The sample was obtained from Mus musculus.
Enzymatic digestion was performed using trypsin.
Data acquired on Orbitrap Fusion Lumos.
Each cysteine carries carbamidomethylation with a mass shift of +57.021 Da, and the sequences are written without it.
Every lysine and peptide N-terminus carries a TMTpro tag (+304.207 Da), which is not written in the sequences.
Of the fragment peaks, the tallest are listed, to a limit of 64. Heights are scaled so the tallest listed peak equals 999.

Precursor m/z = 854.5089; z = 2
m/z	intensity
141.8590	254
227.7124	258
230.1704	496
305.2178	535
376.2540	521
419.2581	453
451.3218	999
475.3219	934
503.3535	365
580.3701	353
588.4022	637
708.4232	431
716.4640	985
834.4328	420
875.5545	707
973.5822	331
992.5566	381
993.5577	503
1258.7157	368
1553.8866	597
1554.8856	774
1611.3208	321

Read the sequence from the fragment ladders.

The precursor appears at m/z 854.5089 with charge 2+; its neutral mass is 1707.003 Da.

From the C-terminus, the y series, with water plus one proton (19.018) as its origin:
y1 451.3218: +432.3040 = K(+304.21)
y2 580.3701: +129.0483 = E
y3 708.4232: +128.0531 = Q
y5 992.5566: +284.1334 = possibly F + H
Step from the last y ion to MH+: 715.45 = residues not identified by this step

b ladder from the N-terminus, baseline proton = 1.007:
b1 376.2540: +375.2467 = A with the terminal +304.21
b2 475.3219: +99.0679 = V
b3 588.4022: +113.0803 = L/I
b4 716.4640: +128.0618 = Q

Reading, N- to C-terminus: AVLQ(284.1334 Da)QEK (unresolved stretches are given as masses). I and L are not distinguished.

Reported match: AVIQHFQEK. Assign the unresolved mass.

HF weighs 284.127, for the gap of 284.1334.
Calculated mass 1706.996 Da; observed 1707.003 Da.

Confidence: 99%
Peak labels: 305.2178 is intact tag; 376.2540 is b1; 451.3218 is y1; 475.3219 is b2; 580.3701 is y2; 588.4022 is b3; 708.4232 is y3; 716.4640 is b4; 992.5566 is y5